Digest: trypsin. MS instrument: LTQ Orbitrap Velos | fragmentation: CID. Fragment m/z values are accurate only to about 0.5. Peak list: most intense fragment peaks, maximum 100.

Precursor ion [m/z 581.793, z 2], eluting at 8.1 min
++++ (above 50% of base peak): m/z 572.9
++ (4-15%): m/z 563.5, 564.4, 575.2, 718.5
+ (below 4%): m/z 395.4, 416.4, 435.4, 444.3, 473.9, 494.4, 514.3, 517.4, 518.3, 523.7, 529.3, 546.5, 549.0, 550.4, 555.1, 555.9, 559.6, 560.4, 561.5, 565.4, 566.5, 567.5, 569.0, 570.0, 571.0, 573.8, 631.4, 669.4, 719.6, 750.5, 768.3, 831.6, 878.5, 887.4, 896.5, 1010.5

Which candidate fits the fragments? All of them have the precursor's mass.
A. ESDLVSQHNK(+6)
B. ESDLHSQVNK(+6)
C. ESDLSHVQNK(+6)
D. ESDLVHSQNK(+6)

Option C.

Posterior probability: 0.99
Annotation:
  416.4 y7++
  473.9 y8++
  494.4 y4
  517.4 y9++
  572.9 precursor-H2O++
  631.4 y5
  718.5 y6
  719.6 y6 M+1
  768.3 b7